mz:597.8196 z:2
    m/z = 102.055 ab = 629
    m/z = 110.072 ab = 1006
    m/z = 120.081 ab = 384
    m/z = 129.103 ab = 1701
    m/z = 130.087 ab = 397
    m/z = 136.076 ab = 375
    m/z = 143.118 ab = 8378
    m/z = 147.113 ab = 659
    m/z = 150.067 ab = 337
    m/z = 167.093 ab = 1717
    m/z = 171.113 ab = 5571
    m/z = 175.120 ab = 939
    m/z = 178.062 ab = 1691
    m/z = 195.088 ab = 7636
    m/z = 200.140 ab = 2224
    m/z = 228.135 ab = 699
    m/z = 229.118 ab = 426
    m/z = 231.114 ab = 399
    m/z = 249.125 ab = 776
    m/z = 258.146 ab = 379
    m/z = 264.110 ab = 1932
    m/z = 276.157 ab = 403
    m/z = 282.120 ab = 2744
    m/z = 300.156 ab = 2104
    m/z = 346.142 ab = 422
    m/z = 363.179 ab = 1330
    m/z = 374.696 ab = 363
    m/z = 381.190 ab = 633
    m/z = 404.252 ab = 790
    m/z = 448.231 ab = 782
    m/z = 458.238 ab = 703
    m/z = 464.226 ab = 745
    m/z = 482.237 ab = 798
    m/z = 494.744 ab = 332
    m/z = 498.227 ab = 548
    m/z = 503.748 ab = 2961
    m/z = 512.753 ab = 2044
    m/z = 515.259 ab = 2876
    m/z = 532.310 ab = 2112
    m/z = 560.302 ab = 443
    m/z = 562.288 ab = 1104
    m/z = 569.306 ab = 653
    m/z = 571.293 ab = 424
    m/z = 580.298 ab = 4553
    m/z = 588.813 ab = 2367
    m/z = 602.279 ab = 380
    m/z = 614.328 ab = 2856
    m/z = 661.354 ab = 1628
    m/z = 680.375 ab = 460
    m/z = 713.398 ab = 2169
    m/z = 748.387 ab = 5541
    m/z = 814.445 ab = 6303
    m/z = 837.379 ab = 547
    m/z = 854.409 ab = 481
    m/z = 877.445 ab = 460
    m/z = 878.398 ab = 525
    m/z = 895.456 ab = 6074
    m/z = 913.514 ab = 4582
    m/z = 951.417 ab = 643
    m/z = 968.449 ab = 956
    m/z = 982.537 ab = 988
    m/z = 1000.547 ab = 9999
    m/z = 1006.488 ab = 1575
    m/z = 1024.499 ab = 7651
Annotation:
175.12,y(1) +R
458.24,y(4) +PGE
515.26,y(5) +G
614.33,y(6) +V
713.40,y(7) +V
814.45,y(8) +T
913.51,y(9) +V
1000.55,y(10) +S
569.31,y(11)^2+ +H
195.09,b(2) +GH
282.12,b(3) +S
381.19,b(4) +V
482.24,b(5) +T
680.38,b(7) +VV
498.23,y(5)-17
982.54,y(10)-18
560.30,y(11)-18^2+
264.11,b(3)-18
363.18,b(4)-18
464.23,b(5)-18
167.09,a(2)
588.81,precursor-18^2+
102.06,imm E
110.07,imm H
Assignment: GHSVTVVGPGER (99%)
Mods: none; Chemical formula: C50H83N17O17; Calculated monoisotopic mass: 1193.6153 Da; Matched intensity: 44%; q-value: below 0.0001; Protein match: Pyridine nucleotide-disulfide oxidoreductase (DVU_1974, Q72AL8); Location: 27-38; Organism: Nitratidesulfovibrio vulgaris; Neutral mass: 1193.625 Da
Further peaks fit a co-eluting peptide: AVEFSEGAKEK [z=2] - y(1) 147.11, b(2) 171.11, y(2) 276.16, b(3) 300.16, y(3) 404.25, y(5) 532.31, y(6) 661.35, y(7) 748.39, y(8) 895.46, y(9) 1024.50

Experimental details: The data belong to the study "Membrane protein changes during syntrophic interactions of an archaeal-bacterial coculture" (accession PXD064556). Organisms in this study: Nitratidesulfovibrio vulgaris str. Hildenborough and Methanococcus maripaludis S2. The study examines how membrane proteins change when the methanogenic archaeon Methanococcus maripaludis grows in syntrophic coculture with the bacterium Desulfovibrio vulgaris. Monocultures of each partner and cocultures were grown anaerobically in CCMA medium to stationary phase, in 5 biological replicates each, and analysed by label-free proteomics. Sample details: material: whole cells; medium: CCMA medium, anaerobic, 37 °C; time: stationary phase. The enzyme used for digestion was trypsin. Instrument used: Orbitrap Exploris 480. Fragmentation used: HCD.